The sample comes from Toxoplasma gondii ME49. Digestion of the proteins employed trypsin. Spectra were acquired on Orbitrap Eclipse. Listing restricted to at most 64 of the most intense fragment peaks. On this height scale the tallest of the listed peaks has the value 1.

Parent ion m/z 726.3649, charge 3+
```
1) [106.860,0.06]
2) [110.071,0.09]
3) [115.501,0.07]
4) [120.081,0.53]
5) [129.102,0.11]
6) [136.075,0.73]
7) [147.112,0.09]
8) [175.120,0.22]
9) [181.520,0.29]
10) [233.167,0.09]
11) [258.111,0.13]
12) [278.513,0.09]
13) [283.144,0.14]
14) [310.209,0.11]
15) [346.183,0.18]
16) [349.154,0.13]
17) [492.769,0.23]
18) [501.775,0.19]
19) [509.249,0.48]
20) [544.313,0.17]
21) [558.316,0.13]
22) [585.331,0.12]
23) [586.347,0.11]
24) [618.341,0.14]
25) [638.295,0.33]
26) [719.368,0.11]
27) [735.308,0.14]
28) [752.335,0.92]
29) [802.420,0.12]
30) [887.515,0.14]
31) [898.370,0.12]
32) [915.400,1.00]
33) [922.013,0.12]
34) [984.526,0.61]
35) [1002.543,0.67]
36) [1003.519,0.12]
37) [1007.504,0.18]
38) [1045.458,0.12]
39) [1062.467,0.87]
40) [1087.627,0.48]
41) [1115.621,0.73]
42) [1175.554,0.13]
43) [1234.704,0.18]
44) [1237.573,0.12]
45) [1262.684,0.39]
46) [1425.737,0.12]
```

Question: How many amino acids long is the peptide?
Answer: It contains 18 residues.

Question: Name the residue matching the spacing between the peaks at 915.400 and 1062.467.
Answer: The gap comes to 147.067. The residue that fits is phenylalanine (F), residue mass 147.068.

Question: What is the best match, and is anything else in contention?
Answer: YGQLRPSISIFYNEYGNR - 0.99

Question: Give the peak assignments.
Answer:
915.400: y(7)+
752.335: y(6)+
1062.467: y(8)+
136.075: imm. Y
1115.621: b(10)+
1002.543: b(9)+
984.526: b(9)-H2O+
120.081: imm. F
509.249: y(4)+
1087.627: a(10)+
1262.684: b(11)+
638.295: y(5)+
492.769: b(9)-H2O++
175.120: y(1)+
501.775: b(9)++
346.183: y(3)+
1234.704: a(11)+
1007.504: y(17)++
735.308: y(6)-NH3+
618.341: b(5)+
558.316: b(10)++
349.154: b(3)+
1175.554: y(9)+
802.420: b(7)+
898.370: y(7)-NH3+
1425.737: b(12)+

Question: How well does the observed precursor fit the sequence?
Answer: The error is +1.2 ppm, given a calculated m/z of 726.3640.

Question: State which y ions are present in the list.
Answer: y1, y3, y4, y5, y6, y7, y8, y9 and y17.

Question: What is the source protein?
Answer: Lectin family protein (TGME49_258950, S8F149), residues 309 to 326.